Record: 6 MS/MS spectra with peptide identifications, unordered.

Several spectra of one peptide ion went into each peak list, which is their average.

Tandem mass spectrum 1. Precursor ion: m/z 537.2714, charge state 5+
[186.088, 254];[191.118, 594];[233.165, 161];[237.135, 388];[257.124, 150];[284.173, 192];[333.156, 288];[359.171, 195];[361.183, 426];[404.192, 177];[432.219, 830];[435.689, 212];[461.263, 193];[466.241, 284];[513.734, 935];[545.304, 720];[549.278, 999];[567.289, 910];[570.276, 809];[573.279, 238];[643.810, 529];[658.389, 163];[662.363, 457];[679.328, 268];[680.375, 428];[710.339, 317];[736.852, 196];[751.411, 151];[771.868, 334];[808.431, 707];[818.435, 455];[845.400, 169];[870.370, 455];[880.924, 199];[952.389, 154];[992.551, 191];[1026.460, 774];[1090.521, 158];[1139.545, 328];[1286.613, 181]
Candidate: VHSAATIAGIAFAN[+0.9840]AFLGVC[+57.0215]HSMAHK
Reliability: very strong
Share of listed intensity explained: 64%
Annotation: 549.278 b6-H2O; 513.734 y9 2+; 567.289 b6; 570.276 y10 2+; 1026.460 y9; 808.431 b9; 643.810 y11 2+; 662.363 b7-H2O; 870.370 y7; 680.375 b7; 237.135 b2; 1139.545 y10; 710.339 y6; 466.241 b5; 679.328 y12 2+; 573.279 y5; 435.689 y7 2+; 461.263 b10 2+; 284.173 y2; 992.551 b11; 1286.613 y11; 751.411 b8

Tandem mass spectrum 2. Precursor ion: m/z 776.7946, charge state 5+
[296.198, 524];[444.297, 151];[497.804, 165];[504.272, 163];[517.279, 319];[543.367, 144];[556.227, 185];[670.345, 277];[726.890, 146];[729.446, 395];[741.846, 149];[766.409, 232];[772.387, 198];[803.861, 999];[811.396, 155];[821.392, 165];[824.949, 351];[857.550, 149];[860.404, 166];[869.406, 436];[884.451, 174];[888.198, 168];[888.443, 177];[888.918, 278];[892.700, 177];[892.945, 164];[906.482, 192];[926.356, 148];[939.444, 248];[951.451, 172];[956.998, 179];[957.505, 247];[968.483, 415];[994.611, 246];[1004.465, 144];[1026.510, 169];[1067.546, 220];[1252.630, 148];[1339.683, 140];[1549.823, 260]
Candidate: VTIPGSDNEYYKVTLDTATYVPIDDDHKWVVLGR
Reliability: strong
Share of listed intensity explained: 43%
Annotation: 296.198 b3-H2O; 729.446 y6; 824.949 y14 2+; 517.279 y13 3+; 670.345 b7; 1549.823 y13; 957.505 y16 2+ isotope; 766.409 y13-H2O 2+; 906.482 y15 2+; 556.227 internal PIDDD; 956.998 y16 2+; 1026.510 b19-NH3 2+; 497.804 y8 2+; 444.297 y4; 726.890 y12 2+; 543.367 y5; 1339.683 y11

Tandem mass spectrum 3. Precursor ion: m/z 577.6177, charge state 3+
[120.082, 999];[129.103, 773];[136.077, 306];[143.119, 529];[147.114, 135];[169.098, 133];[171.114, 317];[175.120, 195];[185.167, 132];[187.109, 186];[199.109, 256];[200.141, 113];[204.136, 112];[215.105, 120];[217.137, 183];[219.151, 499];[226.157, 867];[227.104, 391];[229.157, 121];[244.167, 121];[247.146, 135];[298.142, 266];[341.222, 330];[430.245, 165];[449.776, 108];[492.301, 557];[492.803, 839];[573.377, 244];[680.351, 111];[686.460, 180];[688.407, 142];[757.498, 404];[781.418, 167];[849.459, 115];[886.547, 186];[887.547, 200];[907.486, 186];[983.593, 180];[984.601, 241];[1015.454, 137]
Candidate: VDYNHLGTDIFDPKP
Reliability: strong
Share of listed intensity explained: 30%
Annotation: 120.082 immonium F; 226.157 y2-H2O; 341.222 y3; 171.114 y3 2+; 136.077 immonium Y; 187.109 a2; 1015.454 b9; 244.167 y2; 215.105 b2

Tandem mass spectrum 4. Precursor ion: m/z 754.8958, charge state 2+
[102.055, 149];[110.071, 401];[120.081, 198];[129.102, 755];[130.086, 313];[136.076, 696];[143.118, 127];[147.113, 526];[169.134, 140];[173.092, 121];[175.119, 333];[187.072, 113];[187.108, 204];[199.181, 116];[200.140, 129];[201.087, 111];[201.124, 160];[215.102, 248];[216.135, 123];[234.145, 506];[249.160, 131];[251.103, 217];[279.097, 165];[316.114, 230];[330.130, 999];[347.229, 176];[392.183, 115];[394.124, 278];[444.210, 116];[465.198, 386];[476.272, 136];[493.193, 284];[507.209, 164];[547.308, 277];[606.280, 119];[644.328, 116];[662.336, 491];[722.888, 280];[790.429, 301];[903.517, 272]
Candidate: VDDYIIKN[+0.9840]AELSK
Reliability: very strong
Share of listed intensity explained: 83%
Annotation: 330.130 b3; 129.102 y1-H2O; 136.076 immonium Y; 147.113 y1; 234.145 y2; 662.336 y6; 465.198 a4; 130.086 y1-NH3; 790.429 y7; 493.193 b4; 394.124 internal DDY; 547.308 y5; 903.517 y8; 215.102 b2; 316.114 internal N[+0.9840]AE; 251.103 internal DY-CO; 187.108 a2; 347.229 y3; 279.097 internal DY; 507.209 internal DDYI; 201.124 internal LS; 102.055 immonium E; 476.272 y4; 216.135 y2-H2O; 173.092 internal AE-CO; 606.280 b5; 644.328 y6-H2O; 444.210 internal KN[+0.9840]AE; 392.183 internal DYI; 187.072 internal N[+0.9840]A; 201.087 internal AE

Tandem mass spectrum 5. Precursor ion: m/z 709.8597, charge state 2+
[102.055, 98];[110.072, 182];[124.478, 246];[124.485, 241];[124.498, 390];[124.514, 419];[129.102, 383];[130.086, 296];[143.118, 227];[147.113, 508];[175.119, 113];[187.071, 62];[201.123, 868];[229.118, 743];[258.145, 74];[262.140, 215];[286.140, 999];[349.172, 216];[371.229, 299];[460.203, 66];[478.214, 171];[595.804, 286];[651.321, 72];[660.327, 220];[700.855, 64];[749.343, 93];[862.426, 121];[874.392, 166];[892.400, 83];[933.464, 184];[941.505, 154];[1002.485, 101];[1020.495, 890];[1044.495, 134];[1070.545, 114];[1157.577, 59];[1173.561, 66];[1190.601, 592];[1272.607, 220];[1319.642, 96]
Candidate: VEGISALRDESDK
Reliability: very strong
Share of listed intensity explained: 76%
Annotation: 286.140 b3; 1020.495 y9; 201.123 a2; 229.118 b2; 1190.601 y11; 147.113 y1; 129.102 y1-H2O; 130.086 y1-NH3; 595.804 y11 2+; 1272.607 b12; 660.327 y12 2+; 349.172 y3; 262.140 y2; 933.464 y8; 478.214 y4; 941.505 b9; 862.426 y7; 1070.545 b10; 1002.485 y9-H2O; 102.055 immonium E; 1319.642 y12; 749.343 y6; 258.145 a3; 651.321 y12-H2O 2+; 460.203 y4-H2O; 700.855 precursor-H2O 2+; 187.071 internal EG; 1157.577 b11

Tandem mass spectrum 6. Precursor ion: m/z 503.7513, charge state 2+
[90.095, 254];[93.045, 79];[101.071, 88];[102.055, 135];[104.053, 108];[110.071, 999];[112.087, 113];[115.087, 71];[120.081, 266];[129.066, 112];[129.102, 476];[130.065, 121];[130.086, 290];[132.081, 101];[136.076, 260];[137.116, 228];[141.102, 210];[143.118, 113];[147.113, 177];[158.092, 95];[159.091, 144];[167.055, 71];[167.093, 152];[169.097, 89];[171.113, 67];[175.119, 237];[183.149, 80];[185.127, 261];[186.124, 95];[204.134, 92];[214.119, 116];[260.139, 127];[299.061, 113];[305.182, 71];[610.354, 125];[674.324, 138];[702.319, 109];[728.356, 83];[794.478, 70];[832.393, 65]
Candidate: TWREETGK
Reliability: strong
Share of listed intensity explained: 30%
Annotation: 129.102 y1-H2O; 130.086 y1-NH3; 147.113 y1; 159.091 immonium W; 674.324 a5; 102.055 immonium E; 260.139 a2; 112.087 immonium R-NH3; 702.319 b5; 186.124 y2-H2O; 204.134 y2; 305.182 y3

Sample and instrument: The sample comes from Escherichia coli. Method used for fragmentation: HCD.